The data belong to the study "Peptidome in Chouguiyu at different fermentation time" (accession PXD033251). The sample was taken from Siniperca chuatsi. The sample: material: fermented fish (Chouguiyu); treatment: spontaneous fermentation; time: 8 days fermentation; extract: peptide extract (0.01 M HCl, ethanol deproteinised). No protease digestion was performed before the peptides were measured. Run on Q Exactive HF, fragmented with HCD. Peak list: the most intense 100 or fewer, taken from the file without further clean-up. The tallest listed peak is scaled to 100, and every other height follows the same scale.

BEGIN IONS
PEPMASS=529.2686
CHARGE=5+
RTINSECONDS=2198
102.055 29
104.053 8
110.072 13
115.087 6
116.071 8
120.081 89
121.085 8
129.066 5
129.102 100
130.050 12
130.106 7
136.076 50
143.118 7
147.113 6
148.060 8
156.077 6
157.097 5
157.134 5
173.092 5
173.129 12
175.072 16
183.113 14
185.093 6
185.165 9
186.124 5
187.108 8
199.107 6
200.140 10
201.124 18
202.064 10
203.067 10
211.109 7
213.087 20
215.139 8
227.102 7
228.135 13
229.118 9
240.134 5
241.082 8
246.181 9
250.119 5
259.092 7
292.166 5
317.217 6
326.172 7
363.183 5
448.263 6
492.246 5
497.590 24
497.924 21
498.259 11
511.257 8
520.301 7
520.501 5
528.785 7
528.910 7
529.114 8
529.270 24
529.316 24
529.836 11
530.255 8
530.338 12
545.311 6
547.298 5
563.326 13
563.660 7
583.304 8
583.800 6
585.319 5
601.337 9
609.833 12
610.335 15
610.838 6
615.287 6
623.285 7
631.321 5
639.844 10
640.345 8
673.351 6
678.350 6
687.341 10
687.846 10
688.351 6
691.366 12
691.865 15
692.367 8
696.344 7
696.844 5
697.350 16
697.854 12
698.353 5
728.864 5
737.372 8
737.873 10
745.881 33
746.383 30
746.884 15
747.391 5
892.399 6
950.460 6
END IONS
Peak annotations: imm(F) = 120.08 | imm(Y) = 136.08 | y(13)(2+) = 745.88 | y(13)(2+) 13C = 746.38 | imm(E) = 102.06 | y(13)(3+) = 497.59 | precursor(5+) = 529.27 | y(13)(3+) 13C = 497.92 | y(12)(2+) = 697.35 | y(13)(2+) 13C2 = 746.88 | b(2) = 228.14 | imm(H) = 110.07 | y(12)(2+) 13C = 697.85 | y(13)(3+) 13C2 = 498.26 | a(2) = 200.14 | y(11)(2+) = 639.84 | y(13)-NH3(2+) 13C = 737.87 | y(2) = 246.18 | b(5)-NH3 = 601.34 | imm(M) = 104.05 | y(10)(2+) = 583.30 | y(13)-NH3(2+) = 737.37 | y(11)(2+) 13C = 640.35 | imm(F) 13C = 121.09 | b(2)-NH3 = 211.11 | internal PDL = 326.17 | y(3) = 317.22 | y(4) = 448.26 | y(8) = 950.46 | y(13)(2+) 13C3 = 747.39 | y(5) = 585.32 | y(11)-NH3(2+) = 631.32 | y(12)(2+) 13C2 = 698.35
ID: LNYKVEEEFPDLSKHNNHMAKV (confidence 0.99)
Modifications: none; Calculated monoisotopic mass: 2641.2959 Da; Protein match: creatine kinase (C7ASM1); Location: 12-33